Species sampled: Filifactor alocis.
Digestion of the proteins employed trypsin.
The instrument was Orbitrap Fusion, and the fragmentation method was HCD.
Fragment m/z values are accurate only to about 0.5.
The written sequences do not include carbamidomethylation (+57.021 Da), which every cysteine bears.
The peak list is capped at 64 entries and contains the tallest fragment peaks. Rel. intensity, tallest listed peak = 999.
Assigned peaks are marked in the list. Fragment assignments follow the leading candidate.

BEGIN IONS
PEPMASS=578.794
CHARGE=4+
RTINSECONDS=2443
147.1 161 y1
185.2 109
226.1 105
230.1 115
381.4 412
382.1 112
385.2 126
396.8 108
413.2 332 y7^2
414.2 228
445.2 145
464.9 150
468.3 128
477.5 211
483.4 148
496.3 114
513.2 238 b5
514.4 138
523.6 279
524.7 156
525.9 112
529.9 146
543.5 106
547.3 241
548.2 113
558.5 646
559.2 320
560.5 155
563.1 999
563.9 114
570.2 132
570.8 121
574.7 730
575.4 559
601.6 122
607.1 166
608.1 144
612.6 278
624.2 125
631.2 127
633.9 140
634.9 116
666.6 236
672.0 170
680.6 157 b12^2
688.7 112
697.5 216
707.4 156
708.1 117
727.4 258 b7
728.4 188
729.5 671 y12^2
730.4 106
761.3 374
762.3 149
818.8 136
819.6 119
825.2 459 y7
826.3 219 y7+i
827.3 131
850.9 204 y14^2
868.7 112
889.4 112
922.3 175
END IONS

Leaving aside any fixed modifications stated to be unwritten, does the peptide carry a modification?
Yes, the peptide has oxidation on M16 and oxidation on M18.

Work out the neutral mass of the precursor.
Neutral mass: 2311.147 Da; formula: (m/z − 1.00728) × 4.

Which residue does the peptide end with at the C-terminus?
Lysine, symbol K.

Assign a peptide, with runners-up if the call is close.
KGEVVVDKDEFIKPGM[+15.9949]TM[+15.9949]EK
P(correct): 99%

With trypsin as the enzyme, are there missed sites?
2, namely after K1 and K8.

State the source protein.
Acetyl-CoA acetyltransferase (HMPREF0389_00745, D6GPX2), residues 208 to 227.

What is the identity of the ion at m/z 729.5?
At m/z 729.5 the ion is y12^2, which denotes the last 12 residues (DEFIKPGMTMEK), charge 2+.

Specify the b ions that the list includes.
b5, b7 and b12.